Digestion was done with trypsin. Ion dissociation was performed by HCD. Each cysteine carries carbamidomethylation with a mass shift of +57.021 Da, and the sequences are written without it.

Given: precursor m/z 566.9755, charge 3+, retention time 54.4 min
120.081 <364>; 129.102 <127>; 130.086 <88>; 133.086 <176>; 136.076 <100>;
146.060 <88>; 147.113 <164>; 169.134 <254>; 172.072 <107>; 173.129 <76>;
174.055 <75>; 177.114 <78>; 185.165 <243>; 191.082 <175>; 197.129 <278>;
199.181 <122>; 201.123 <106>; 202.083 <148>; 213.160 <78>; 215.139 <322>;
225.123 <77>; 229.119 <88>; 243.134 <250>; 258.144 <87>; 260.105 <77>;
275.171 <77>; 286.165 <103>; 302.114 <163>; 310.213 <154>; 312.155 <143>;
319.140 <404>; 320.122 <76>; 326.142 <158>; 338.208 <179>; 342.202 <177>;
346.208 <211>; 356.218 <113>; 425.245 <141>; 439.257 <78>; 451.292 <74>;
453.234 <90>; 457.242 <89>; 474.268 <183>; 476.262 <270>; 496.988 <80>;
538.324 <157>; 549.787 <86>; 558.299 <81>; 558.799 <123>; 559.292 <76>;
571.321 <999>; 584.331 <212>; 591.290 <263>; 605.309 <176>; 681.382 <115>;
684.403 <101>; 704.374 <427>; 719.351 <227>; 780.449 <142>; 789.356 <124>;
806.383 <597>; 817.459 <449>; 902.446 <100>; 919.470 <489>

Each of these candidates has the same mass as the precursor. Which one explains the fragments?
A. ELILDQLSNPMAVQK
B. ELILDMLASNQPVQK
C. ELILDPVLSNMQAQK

C, which is ELILDPVLSNMQAQK.

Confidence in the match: high
Assigned peaks: 129.102 (y1-H2O), 130.086 (y1-NH3), 147.113 (y1), 215.139 (a2), 225.123 (b2-H2O), 243.134 (b2), 258.144 (y2-NH3), 275.171 (y2), 310.213 (int PVL), 312.155 (int DPV), 338.208 (b3-H2O), 342.202 (int ILD), 346.208 (y3), 356.218 (b3), 439.257 (int ILDP), 451.292 (b4-H2O), 457.242 (y4-NH3), 474.268 (y4), 549.787 (y10-NH3 2+), 558.299 (y10 2+), 584.331 (b5), 605.309 (y5), 681.382 (b6), 719.351 (y6), 780.449 (b7), 789.356 (y7-NH3), 806.383 (y7), 902.446 (y8-NH3), 919.470 (y8)